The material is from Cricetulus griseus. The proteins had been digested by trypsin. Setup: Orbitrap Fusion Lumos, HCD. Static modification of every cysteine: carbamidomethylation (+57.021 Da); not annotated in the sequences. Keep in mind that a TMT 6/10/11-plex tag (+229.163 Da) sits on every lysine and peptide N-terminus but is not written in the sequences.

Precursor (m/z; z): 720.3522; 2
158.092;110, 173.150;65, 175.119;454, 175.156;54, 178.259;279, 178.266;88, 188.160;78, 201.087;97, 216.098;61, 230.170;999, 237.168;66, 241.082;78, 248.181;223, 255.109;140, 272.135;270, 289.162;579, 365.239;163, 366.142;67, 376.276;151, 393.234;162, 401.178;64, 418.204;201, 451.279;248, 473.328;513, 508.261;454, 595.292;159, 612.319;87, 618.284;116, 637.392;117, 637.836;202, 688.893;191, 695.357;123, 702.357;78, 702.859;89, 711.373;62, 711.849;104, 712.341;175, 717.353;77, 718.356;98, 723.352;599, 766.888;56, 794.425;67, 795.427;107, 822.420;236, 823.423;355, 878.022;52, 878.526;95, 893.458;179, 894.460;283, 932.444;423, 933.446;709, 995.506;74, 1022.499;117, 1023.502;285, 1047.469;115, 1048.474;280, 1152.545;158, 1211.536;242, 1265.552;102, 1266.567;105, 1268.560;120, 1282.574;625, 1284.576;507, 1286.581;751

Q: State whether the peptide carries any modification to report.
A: The answer is no.

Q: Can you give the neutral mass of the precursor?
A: Take the m/z, subtract 1.00728, multiply what remains by 2, and you get 1438.690 Da.

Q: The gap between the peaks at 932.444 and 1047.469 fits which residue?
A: The separation is 115.025, consistent with aspartate (D) at residue mass 115.027.

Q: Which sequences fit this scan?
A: YDSQVAEENR (prob. 99%)

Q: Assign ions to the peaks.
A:
y1-17: 158.092
y1: 175.119
cleaved tag: 230.170
y2-17: 272.135
y2: 289.162
a1: 365.239
b1: 393.234
y3-17: 401.178
y3: 418.204
b2: 508.261
b3: 595.292
y5: 618.284
a4: 695.357
y6: 717.353
b4: 723.352
a5: 794.425
b5: 822.420
b6: 893.458
y8: 932.444
b7: 1022.499
y9: 1047.469

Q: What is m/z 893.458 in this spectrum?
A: At m/z 893.458: b6, corresponding to the first 6 residues (YDSQVA), charge 1+.

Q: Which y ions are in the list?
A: y1, y2, y3, y5, y6, y8 and y9.

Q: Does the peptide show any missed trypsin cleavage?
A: None.